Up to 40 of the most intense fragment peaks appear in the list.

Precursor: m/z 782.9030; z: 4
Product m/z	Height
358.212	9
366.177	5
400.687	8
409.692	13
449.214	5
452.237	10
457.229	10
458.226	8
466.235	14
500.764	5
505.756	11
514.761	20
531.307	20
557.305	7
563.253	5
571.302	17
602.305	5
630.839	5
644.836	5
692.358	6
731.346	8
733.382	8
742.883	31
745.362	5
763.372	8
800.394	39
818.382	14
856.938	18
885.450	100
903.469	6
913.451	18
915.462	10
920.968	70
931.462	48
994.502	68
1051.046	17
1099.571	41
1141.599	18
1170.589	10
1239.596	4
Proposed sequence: PAPQHAESLPLFAGLDTGRPSAPATDWLGR, 0.99
Molecular formula: C140H214N40O42 | Calculated monoisotopic mass: 3127.5839 Da | Bonds covered: 15 of 29 | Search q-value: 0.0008 | From protein: Putative transcriptional regulator, MerR family (Pden_1864, A1B367) | Position in protein: 139-168 | Organism: Paracoccus denitrificans | Neutral mass: 3127.583 Da | Order taken from the database: P1-A6, G18-R19, P20-A22, P23-D26, W27-R30
Identified fragments:
358.21 int. PLF
366.18 b7^2+
400.69 b8-H2O^2+
409.69 b8^2+
457.23 b9-H2O^2+
466.24 b9^2+
505.76 b10-H2O^2+
514.76 b10^2+
531.31 y4
563.25 int. PQHAE
571.30 b11^2+
602.31 b6
644.84 b12^2+
692.36 y13^2+
731.35 b7
733.38 y21^3+
742.88 y14^2+
800.39 y15^2+
818.38 b8
856.94 y16^2+
885.45 y17^2+
903.47 a9
913.45 b9-H2O
915.46 y8
920.97 y18^2+
931.46 b9
994.50 y19^2+
1051.05 y20^2+
1099.57 y21^2+
1141.60 b11
1170.59 y11

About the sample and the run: This one is from Paracoccus denitrificans SD1. Conditions of this sample: material: cells. Proteins were proteolysed with trypsin. For these measurements the instrument was Orbitrap Exploris 480 and fragmentation was done by HCD.